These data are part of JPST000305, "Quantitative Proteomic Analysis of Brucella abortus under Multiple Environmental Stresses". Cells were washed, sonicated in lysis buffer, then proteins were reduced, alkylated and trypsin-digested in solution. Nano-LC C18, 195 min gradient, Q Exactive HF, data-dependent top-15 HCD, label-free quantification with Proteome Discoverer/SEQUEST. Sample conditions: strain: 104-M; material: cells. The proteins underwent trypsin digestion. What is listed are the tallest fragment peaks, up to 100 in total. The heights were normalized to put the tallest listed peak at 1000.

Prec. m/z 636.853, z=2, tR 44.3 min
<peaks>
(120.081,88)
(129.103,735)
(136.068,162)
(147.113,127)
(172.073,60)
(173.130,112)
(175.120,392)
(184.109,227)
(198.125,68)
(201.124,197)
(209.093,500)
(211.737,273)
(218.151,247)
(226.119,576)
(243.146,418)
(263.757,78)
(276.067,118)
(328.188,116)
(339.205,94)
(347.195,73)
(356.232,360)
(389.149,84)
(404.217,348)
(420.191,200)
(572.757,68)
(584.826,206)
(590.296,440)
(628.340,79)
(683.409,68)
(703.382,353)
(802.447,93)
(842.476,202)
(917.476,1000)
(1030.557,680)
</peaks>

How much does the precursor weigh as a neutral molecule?
Evaluating 2 × (m/z − 1.00728) gives 1271.691 Da.

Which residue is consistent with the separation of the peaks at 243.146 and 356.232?
The spacing of 113.086 matches leucine or isoleucine (L/I), whose residue mass is 113.084.

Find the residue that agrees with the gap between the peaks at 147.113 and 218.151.
The residue matching the gap of 71.038 is alanine (A), residue mass 71.037.

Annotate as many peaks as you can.
129.103 (y(1)-H2O); 147.113 (y(1)); 201.124 (y(2)-NH3); 218.151 (y(2)); 226.119 (b(2)-NH3); 243.146 (b(2)); 328.188 (int. IDV); 339.205 (b(3)-NH3); 347.195 (y(3)); 356.232 (b(3)); 404.217 (y(4)); 590.296 (y(5)); 628.340 (precursor-NH3++); 683.409 (b(6)); 703.382 (y(6)); 802.447 (y(7)); 917.476 (y(8)); 1030.557 (y(9))

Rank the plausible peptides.
NKIDVIWGEAK
Confidence: very strong, 99%